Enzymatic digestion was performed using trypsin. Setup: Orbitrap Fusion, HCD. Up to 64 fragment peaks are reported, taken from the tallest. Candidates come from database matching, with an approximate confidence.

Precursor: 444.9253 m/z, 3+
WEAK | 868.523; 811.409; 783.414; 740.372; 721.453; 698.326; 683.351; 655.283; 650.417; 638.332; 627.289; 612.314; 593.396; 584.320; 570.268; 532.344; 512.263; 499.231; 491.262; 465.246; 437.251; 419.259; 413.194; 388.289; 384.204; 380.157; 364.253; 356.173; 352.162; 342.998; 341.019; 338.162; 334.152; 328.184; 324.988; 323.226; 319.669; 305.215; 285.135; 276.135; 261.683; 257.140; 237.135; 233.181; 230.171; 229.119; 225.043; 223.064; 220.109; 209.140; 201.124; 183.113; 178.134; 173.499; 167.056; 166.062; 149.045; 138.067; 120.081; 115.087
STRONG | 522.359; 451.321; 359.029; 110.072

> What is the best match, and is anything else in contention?
LDVHFAGAAK(tmtpro)
How sure: 99%

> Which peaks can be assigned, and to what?
451.321 y1 | 110.072 imm(H) | 522.359 y2 | 352.162 internal-DVH | 465.246 b4 | 120.081 imm(F) | 237.135 internal-VH | 305.215 intact tag | 437.251 a4 | 285.135 internal-HF | 740.372 b7 | 257.140 internal-HF-CO | 650.417 y4 | 384.204 internal-VHF | 612.314 b5 | 584.320 a5 | 209.140 internal-VH-CO | 721.453 y5 | 499.231 internal-DVHF | 413.194 internal-HFAG | 683.351 b6 | 593.396 y3 | 201.124 a2 | 811.409 b8 | 783.414 a8 | 261.683 y2 2+ | 276.135 internal-FAG | 868.523 y6 | 356.173 internal-HFA | 229.119 b2 | 328.184 b3

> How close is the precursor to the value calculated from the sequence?
Against the calculated m/z of 444.9247, the error is +1.4 ppm.

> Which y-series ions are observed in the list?
y1, y2, y3, y4, y5 and y6.